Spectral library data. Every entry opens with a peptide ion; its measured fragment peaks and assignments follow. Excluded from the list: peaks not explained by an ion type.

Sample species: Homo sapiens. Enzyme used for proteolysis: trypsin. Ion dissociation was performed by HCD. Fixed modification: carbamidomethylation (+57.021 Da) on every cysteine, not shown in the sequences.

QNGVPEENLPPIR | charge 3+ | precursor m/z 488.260
175.119 9 y(1)
199.107 4 internal PE-CO
226.082 6 b(2)-NH3
227.103 8 internal PE
241.658 15 y(4)++
243.108 3 b(2)
244.092 2 internal EN
282.118 2 b(3)-H2O
300.130 6 b(3)
356.145 8 internal PEE
368.228 2 y(3)-NH3
371.203 4 a(4)
381.185 8 b(4)-H2O
382.170 3 b(4)-NH3
385.255 23 y(3)
399.198 17 b(4)
464.298 4 y(4)-H2O
465.283 7 y(4)-NH3
470.187 18 internal PEEN
482.308 100 y(4)
583.271 4 internal PEENL
595.392 7 y(5)
597.294 3 a(6)
607.280 3 b(6)-H2O
625.293 4 b(6)
709.434 7 y(6)
736.329 2 b(7)-H2O
754.336 4 b(7)
821.451 3 y(7)-NH3
838.478 2 y(7)
850.362 4 b(8)-H2O
868.377 7 b(8)
Chance of being right: 99%

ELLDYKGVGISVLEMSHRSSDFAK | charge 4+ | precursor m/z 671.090
120.080 18 F immonium
129.102 100 y(1)-H2O
130.086 17 y(1)-NH3
136.075 26 Y immonium
143.117 14 internal GI-CO
147.112 28 y(1)
159.112 27 internal SV-CO
171.112 10 internal GI
187.107 12 internal SV
200.138 10 y(2)-H2O
215.138 86 a(2)
218.149 14 y(2)
225.123 14 b(2)-H2O
229.117 12 internal LD
243.132 34 b(2)
292.164 12 internal YK
338.208 9 b(3)-H2O
342.212 15 internal KGVG
365.217 44 y(3)
453.232 24 b(4)-H2O
583.271 25 y(10)++
616.292 11 b(5)-H2O
638.791 9 y(11)-H2O++
647.792 30 y(11)++
683.359 9 y(19)+++
704.334 61 y(12)++
753.866 17 y(13)++
754.368 18 y(13)++ isotope
797.384 39 y(14)++
882.439 18 y(16)++
957.499 11 b(9)-H2O
960.481 29 y(18)++
1034.497 13 y(9)
Chance of being right: 99%